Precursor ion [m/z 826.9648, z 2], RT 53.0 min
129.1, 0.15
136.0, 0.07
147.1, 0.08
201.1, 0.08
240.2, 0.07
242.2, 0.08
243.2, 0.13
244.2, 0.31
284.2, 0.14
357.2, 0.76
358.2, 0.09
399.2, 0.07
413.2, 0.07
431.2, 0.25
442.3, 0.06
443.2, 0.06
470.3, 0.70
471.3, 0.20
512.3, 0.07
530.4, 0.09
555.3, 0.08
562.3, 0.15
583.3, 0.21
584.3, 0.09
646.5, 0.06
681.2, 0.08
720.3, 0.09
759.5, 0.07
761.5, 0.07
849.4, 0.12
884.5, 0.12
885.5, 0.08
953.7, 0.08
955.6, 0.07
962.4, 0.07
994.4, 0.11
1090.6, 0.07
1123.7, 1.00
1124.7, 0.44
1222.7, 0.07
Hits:
1. STIEVPAAPEEILKR [90%]
Molecular formula: C73H125N19O24
Error: +0.3 ppm
Matched intensity: 32%
Cleavages seen: 4 of 14
Taxon: Mus musculus
Neutral mass: 1651.915 Da
Interpreted peaks:
- b(3)-H2O, 284.2
- b(4)-H2O, 413.2
- b(4), 431.2
- b(5)-H2O, 512.3
- b(5), 530.4
- y(10)^2+, 562.3
- y(7), 884.5
- y(7) iso1, 885.5
- y(8), 955.6
- y(10), 1123.7
- y(11), 1222.7

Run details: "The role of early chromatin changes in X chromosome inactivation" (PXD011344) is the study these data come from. Sample from Mus musculus. Sample details: strain: TX1072 female embryonic stem cell line or derived clone; material: embryonic stem cell nuclear extract; extract: anti-FLAG immunoprecipitation, on-bead digest. The digestion used trypsin. For these measurements the instrument was Orbitrap Fusion and fragmentation was done by HCD. Fragment tolerance: 0.5 m/z.